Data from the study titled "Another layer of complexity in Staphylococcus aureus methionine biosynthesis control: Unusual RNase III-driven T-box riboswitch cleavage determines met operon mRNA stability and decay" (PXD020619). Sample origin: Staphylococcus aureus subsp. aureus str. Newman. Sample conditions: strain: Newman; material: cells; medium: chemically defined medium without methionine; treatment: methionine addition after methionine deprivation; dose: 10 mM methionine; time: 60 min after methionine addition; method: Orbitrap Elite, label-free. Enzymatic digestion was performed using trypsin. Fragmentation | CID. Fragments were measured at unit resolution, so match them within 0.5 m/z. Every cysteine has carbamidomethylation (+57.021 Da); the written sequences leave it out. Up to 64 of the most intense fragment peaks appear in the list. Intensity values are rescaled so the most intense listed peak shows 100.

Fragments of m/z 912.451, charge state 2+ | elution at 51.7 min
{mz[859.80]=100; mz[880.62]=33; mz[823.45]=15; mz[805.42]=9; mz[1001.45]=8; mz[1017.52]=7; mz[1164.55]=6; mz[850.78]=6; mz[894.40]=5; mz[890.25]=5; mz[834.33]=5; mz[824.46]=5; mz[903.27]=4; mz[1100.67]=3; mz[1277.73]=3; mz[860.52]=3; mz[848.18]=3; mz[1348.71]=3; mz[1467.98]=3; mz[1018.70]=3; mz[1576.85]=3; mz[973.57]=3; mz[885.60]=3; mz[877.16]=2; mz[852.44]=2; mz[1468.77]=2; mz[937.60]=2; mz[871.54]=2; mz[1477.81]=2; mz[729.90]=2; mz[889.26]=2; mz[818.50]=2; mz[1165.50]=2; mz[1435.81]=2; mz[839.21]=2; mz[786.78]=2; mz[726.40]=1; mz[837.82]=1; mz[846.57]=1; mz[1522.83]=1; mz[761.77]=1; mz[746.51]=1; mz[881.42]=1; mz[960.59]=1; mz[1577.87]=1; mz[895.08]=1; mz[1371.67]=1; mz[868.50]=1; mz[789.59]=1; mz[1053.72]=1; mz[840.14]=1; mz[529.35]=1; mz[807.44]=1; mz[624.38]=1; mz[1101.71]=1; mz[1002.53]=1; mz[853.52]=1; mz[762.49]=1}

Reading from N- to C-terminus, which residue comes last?
K, that is, lysine.

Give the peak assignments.
823.45 -> y7, 1017.52 -> y9 +GH, 1164.55 -> y10 +M(ox), 1277.73 -> y11 +I, 807.44 -> b8, 1001.45 -> b10 +GH, 1576.85 -> b15, 805.42 -> y7-H2O, 859.80 -> y16-H2O++, 973.57 -> a10, 824.46 -> y7 iso1, 1002.53 -> b10 iso1, 1018.70 -> y9 iso1, 1165.50 -> y10 iso1, 1577.87 -> b15 iso1

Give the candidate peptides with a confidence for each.
- STLSSAIM(ox)GHPSYEVTK, 99%